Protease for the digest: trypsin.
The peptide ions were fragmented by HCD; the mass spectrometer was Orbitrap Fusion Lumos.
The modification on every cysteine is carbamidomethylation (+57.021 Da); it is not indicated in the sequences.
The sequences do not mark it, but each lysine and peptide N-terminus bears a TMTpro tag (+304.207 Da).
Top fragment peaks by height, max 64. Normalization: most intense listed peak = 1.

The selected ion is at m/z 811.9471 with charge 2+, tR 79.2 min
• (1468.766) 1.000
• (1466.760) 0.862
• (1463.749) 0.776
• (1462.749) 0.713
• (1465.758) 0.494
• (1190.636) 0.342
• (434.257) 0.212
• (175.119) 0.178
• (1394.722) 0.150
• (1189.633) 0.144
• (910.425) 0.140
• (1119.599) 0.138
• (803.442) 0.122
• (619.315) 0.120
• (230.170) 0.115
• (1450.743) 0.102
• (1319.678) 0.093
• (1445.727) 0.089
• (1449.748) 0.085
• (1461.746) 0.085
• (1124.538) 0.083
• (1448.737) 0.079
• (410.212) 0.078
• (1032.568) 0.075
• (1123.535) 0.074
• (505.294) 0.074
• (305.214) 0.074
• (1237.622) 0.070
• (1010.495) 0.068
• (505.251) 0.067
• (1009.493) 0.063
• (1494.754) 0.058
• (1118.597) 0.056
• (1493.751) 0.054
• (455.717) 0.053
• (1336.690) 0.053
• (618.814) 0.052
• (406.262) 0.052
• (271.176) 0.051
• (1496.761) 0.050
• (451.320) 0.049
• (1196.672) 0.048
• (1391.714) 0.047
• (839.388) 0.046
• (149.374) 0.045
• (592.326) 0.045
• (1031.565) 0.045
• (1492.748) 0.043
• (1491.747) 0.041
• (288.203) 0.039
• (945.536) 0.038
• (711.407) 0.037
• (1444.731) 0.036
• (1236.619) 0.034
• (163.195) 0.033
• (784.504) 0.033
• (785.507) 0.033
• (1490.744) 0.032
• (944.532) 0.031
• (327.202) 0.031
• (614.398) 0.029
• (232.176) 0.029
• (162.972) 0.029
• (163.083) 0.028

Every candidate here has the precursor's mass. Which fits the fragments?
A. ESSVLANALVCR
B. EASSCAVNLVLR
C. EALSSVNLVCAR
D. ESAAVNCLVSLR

Option B. Matches (b and y ions) = 3 for A, 16 for B, 6 for C and 6 for D.

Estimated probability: 99%
Peak labels:
m/z 175.119: y(1)
m/z 288.203: y(2)
m/z 614.398: y(5)
m/z 784.504: y(7)
m/z 944.532: y(8)
m/z 1031.565: y(9)
m/z 1118.597: y(10)
m/z 1189.633: y(11)
m/z 434.257: b(1)
m/z 505.294: b(2)
m/z 592.326: b(3)
m/z 839.388: b(5)
m/z 910.425: b(6)
m/z 1009.493: b(7)
m/z 1123.535: b(8)
m/z 1236.619: b(9)
m/z 271.176: y(2)-NH3
m/z 406.262: a(1)
m/z 305.214: cleaved tag
m/z 785.507: y(7) isotope
m/z 1010.495: b(7) isotope
m/z 1124.538: b(8) isotope